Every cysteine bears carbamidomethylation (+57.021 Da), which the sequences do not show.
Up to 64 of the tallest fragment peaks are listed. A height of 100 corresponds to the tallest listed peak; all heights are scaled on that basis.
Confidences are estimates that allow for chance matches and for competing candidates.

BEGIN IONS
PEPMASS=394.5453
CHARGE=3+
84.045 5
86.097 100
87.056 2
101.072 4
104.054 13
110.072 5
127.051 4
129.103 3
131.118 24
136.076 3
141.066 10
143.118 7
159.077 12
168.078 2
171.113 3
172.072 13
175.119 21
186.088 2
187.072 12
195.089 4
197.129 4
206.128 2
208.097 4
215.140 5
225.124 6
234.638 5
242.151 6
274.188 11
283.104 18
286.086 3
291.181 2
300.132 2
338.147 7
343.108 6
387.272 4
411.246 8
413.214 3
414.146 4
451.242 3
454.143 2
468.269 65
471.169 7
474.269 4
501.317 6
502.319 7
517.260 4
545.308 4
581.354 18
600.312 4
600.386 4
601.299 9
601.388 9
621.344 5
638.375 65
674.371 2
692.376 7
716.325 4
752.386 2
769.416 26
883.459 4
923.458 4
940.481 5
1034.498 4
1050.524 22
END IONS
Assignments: 86.097: immonium L/I, 638.375: y6, 468.269: y4, 769.416: y7, 175.119: y1, 581.354: y5, 172.072: int GN, 104.054: immonium M, 274.188: y2, 411.246: y3, 143.118: int GI-CO, 242.151: b2, 225.124: b2-NH3, 234.638: y4^2, 84.045: immonium Q-NH3, 621.344: y6-NH3, 110.072: immonium H, 940.481: y9, 195.089: int GH, 923.458: y9-NH3, 101.072: immonium Q, 883.459: y8, 451.242: y4-NH3, 171.113: int GI, 413.214: b4, 186.088: int QG, 291.181: y5^2, 300.132: int QGN, 752.386: y7-NH3, 87.056: immonium N, 206.128: y3^2
Peptide matches:
1. LQGNMGIGHVR | near certain, 99%
Precursor mass error: +0.5 ppm
Share of listed intensity explained: 66%
Cleavages seen: 9 of 10
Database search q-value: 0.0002
Protein match: Amidophosphoribosyltransferase (purF, A0A2T4XWX2)

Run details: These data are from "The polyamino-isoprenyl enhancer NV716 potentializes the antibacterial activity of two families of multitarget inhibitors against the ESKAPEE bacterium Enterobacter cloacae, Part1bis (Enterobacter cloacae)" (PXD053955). Taxon: Enterobacter cloacae. Sample conditions: strain: ATCC 23355; material: cell lysate; extract: streptavidin enrichment of click-labelled proteins. Protease: trypsin. Which instrument? Q Exactive Plus. The software merged each recognised isotope cluster into one peak at charge 1.